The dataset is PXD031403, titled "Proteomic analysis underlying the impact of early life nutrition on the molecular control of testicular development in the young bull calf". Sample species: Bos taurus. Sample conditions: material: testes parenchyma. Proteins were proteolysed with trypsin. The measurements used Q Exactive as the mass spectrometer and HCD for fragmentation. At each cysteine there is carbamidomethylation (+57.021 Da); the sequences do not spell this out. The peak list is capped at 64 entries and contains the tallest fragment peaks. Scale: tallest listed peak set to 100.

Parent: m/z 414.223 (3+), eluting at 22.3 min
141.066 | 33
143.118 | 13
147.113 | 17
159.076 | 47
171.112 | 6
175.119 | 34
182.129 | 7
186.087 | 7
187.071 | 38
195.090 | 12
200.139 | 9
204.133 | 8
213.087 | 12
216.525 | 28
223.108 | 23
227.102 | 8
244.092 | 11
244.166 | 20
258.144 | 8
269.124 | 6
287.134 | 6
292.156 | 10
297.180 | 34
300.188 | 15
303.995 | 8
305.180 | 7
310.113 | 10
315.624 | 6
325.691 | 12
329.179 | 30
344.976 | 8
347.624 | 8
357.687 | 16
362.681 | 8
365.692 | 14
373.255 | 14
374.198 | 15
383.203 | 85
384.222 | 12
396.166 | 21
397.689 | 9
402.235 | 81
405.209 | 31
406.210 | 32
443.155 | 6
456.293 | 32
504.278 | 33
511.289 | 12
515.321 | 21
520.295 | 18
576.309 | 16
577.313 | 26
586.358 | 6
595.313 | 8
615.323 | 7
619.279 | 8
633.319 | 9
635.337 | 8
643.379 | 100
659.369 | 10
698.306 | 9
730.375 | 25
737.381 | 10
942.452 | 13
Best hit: VAKPDPEVTER (0.99)
Mods: none
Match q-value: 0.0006
Precursor neutral mass: 1239.647 Da
Termini: one end was not made by the enzyme
Residues whose order the peaks leave open: V1-A2, P4-D5, T9-E10
Annotation: [(175.119, "y_1 +R"), (405.209, "y_3 +TE"), (504.278, "y_4 +V"), (633.319, "y_5 +E"), (730.375, "y_6 +P"), (365.692, "y_6++"), (942.452, "y_8 +PD"), (171.112, "b_2 +VA"), (511.289, "b_5 +KPD"), (737.381, "b_7 +PE"), (287.134, "y_2-NH3"), (143.118, "a_2")]